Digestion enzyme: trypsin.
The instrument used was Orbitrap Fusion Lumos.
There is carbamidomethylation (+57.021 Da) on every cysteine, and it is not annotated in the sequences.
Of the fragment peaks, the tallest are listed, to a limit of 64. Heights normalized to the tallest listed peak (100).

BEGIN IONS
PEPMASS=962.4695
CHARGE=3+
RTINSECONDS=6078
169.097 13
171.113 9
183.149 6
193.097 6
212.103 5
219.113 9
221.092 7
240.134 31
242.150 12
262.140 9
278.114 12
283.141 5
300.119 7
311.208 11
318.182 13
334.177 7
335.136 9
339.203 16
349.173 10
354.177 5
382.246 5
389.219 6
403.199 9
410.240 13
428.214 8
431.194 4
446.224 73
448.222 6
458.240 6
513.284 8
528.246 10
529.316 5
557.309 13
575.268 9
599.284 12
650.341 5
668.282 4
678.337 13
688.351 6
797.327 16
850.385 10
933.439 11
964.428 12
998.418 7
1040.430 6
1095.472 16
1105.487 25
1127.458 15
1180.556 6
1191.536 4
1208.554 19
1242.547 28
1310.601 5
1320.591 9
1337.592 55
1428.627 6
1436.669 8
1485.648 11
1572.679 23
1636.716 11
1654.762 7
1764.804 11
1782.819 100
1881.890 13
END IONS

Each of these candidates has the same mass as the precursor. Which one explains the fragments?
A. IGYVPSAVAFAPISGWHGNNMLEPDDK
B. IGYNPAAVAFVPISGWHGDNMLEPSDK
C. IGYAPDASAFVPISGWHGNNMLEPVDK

B, sequence IGYNPAAVAFVPISGWHGDNMLEPSDK. b and y ions matched: 3 for A, 16 for B and 3 for C.

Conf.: very high
Identified fragments: internal PA (169.097), b2 (171.113), internal GY-CO (193.097), internal NP (212.103), internal AF (219.113), internal GY (221.092), internal PAA (240.134), internal AAV (242.150), y2 (262.140), internal YN (278.114), internal NPA (283.141), internal PSD (300.119), internal VAF (318.182), b3 (334.177), internal GYN (335.136), internal PAAV (339.203), y3 (349.173), internal NPAA (354.177), internal AVAF (389.219), internal PAAVA (410.240), y4-H2O (428.214), b4-NH3 (431.194), y4 (446.224), b4 (448.222), b5-NH3 (528.246), internal PAAVAF (557.309), y5 (575.268), b6-NH3 (599.284), internal PISGWH (678.337), y6 (688.351), y8 (933.439), y10 (1105.487), y11 (1242.547), y12 (1428.627), y13 (1485.648), y14 (1572.679), y16-H2O (1764.804), y16 (1782.819), y17 (1881.890)